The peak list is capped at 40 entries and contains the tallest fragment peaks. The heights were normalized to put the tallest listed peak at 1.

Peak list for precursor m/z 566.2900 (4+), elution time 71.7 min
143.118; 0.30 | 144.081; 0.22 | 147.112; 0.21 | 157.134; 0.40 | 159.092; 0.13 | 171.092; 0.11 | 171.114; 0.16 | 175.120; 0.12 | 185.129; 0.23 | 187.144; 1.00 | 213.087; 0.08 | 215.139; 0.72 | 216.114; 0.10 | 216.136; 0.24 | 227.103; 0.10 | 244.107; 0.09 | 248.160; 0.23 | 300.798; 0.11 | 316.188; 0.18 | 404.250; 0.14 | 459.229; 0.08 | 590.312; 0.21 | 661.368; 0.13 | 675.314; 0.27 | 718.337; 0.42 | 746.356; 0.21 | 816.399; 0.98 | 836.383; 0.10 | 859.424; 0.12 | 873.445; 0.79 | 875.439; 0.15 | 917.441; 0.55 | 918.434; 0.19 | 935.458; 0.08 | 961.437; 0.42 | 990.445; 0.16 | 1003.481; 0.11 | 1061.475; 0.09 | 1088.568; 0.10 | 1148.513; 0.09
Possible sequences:
- IASGRPYNPSMSKPDAWGVTK	0.90
Backbone bonds with an ion: 7 of 20 | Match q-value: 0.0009
Labelled peaks: 147.11 (y1), 157.13 (a2), 159.09 (imm. W), 185.13 (b2), 248.16 (y2), 404.25 (y4), 661.37 (y6), 873.45 (y8), 1088.57 (y10)

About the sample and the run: Sample: Rattus norvegicus. Experimental condition: strain: Sprague-Dawley; material: liver; treatment: disulfiram; dose: 100 mg/kg body weight; medium: standard diet; time: 12 weeks. Digestion enzyme: trypsin. How were the spectra acquired? On Q Exactive, using HCD.